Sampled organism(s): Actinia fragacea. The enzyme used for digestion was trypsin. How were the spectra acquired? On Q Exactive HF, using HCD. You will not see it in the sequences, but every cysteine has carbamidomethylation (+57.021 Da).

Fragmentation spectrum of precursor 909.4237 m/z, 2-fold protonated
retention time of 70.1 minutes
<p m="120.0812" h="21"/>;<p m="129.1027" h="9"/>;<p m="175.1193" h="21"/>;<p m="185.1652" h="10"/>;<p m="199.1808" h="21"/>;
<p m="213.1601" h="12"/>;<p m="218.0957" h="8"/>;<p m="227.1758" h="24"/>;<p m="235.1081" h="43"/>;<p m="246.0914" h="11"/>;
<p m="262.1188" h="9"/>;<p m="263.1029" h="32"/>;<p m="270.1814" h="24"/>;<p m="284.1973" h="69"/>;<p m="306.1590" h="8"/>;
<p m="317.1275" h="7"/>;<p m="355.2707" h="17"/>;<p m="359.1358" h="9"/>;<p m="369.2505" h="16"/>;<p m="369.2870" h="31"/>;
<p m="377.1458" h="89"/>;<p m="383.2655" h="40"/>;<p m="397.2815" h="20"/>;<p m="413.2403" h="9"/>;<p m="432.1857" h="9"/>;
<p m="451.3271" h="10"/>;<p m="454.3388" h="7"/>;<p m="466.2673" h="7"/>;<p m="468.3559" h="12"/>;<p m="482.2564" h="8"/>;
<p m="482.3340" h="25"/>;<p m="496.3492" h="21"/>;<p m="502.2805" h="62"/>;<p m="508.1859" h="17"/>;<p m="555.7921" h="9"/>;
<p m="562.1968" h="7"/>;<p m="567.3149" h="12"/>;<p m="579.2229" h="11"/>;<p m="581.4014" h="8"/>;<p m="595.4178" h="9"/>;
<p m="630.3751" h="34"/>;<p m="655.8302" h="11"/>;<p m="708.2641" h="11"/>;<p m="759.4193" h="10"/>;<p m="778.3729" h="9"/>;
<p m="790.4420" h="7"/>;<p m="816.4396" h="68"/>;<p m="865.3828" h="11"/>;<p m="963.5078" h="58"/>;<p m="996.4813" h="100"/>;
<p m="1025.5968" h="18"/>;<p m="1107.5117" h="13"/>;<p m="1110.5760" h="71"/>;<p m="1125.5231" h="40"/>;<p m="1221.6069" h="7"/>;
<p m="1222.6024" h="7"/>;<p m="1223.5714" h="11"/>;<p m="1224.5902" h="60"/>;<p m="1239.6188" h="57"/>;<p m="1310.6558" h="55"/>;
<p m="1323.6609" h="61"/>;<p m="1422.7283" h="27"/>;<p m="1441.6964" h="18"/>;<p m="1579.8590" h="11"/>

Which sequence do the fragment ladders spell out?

The 2+ precursor ion, m/z 909.4237, has neutral mass 1816.833 Da.

y-ion ladder, read starting at the C-terminus, from H2O plus a proton (19.018):
y1 175.1193: +156.1015 = R
y2 306.1590: +131.0397 = M
y4 502.2805: +196.1215 = possibly P + V (order not shown)
y5 630.3751: +128.0946 = K
y6 759.4193: +129.0442 = E
y7 816.4396: +57.0203 = G
y8 963.5078: +147.0682 = F
y9 1110.5760: +147.0682 = F
y10 1239.6188: +129.0428 = E
y11 1310.6558: +71.0370 = A
y12 1441.6964: +131.0406 = M
Remainder from the last y ion to MH+: 376.14 = an unresolved gap

b series | from N-terminus | start H+ (1.007):
b2 263.1029: +262.0956 = possibly D + F, or M + M (order not shown)
b3 377.1458: +114.0429 = N
b4 508.1859: +131.0401 = M
b5 579.2229: +71.0370 = A
b6 708.2641: +129.0412 = E

These steps get as far as (262.0956 Da)NMAEFFGEK(196.1215 Da)MR, leaving the gaps open.

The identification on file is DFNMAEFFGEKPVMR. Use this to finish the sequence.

The gap of 262.0956 is DF, calculated 262.095.
The gap of 196.1215 is PV, calculated 196.121.
Calculated mass 1816.828 Da; observed 1816.833 Da.

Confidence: confident, 99%
Ions assigned: 120.0812 -> Imm-F; 175.1193 -> y1; 218.0957 -> int NM-CO; 235.1081 -> a2; 246.0914 -> int NM; 262.1188 -> int FN; 263.1029 -> b2; 306.1590 -> y2; 317.1275 -> int NMA; 359.1358 -> b3-H2O; 377.1458 -> b3; 482.2564 -> y8^2; 502.2805 -> y4; 508.1859 -> b4; 555.7921 -> y9^2; 562.1968 -> b5-NH3; 579.2229 -> b5; 630.3751 -> y5; 655.8302 -> y11^2; 708.2641 -> b6; 759.4193 -> y6; 778.3729 -> y13^2; 816.4396 -> y7; 963.5078 -> y8; 1110.5760 -> y9; 1221.6069 -> y10-H2O; 1222.6024 -> y10-NH3; 1239.6188 -> y10; 1310.6558 -> y11; 1441.6964 -> y12
Apparently also in the isolation window: ILGLVVVEPCTATATFK [z=2] - 227.1758 -> b2; 284.1973 -> b3; 397.2815 -> b4; 466.2673 -> y4; 496.3492 -> b5; 567.3149 -> y5; 595.4178 -> b6; 996.4813 -> y9; 1125.5231 -> y10; 1224.5902 -> y11; 1323.6609 -> y12; 1422.7283 -> y13